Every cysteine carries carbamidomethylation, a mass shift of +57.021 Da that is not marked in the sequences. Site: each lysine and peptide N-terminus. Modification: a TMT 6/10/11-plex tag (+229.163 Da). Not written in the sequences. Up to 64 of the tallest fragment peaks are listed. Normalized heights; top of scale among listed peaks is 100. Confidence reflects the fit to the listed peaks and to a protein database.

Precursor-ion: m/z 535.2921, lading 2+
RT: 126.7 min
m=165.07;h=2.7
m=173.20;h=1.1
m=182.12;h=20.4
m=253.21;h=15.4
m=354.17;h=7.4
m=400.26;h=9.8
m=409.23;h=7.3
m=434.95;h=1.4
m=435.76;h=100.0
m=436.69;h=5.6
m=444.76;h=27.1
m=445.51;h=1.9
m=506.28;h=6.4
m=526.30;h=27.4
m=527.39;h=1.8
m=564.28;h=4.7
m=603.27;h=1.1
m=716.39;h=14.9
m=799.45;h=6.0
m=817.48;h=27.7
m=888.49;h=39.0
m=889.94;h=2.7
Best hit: FEPLTAY - 99%
Mods: only the fixed ones
Formula: C49[13C]4H77N8[15N]O14
Matched intensity: 52%
Backbone bonds with an ion: 5 of 6
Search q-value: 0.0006
Measured neutral mass: 1068.570 Da
Residues whose order the peaks leave open: F1-E2
Matched peaks:
y(1)-17 165.07
y(1) 182.12
y(2) 253.21
y(3) 354.17
b(2) 506.28
p-18(2+) 526.30
y(5) 564.28
b(3) 603.27
b(4) 716.39
b(5)-18 799.45
b(5) 817.48
b(6) 888.49

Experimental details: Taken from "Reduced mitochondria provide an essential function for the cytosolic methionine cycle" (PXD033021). Organism of origin: Paratrimastix pyriformis. Recorded for this sample: material: cells; tmt channels: differential centrifugation subcellular fractions (LOPIT). The digestion used trypsin. Run on Orbitrap Fusion, fragmented with CID. Fragments were measured at unit resolution, so match them within 0.5 m/z.